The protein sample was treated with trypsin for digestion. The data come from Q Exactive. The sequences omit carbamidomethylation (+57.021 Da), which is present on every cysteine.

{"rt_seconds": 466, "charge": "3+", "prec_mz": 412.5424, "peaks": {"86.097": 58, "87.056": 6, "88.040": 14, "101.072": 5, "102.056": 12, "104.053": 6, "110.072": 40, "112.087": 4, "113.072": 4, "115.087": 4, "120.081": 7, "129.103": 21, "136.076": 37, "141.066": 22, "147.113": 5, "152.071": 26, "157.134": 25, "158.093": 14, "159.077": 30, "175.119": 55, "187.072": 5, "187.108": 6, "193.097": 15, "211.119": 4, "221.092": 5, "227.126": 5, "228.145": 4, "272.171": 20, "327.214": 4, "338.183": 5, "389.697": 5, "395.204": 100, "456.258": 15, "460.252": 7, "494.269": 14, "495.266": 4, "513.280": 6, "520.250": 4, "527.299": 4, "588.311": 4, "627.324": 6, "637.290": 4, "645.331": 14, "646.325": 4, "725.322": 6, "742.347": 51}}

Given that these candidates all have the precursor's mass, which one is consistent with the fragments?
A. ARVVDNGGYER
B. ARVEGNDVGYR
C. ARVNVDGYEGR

B fits best.

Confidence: near certain
Ions assigned: imm N = 87.056, imm D = 88.040, imm E = 102.056, imm R-NH3 = 112.087, imm Y = 136.076, y1-NH3 = 158.093, internal EG-CO = 159.077, y1 = 175.119, internal EG = 187.072, internal GY-CO = 193.097, b2-NH3 = 211.119, internal GY = 221.092, b2 = 228.145, b3 = 327.214, y2 = 338.183, y3 = 395.204, b4 = 456.258, y4 = 494.269, b5-H2O = 495.266, b5 = 513.280, b6 = 627.324, b7-NH3 = 725.322, b7 = 742.347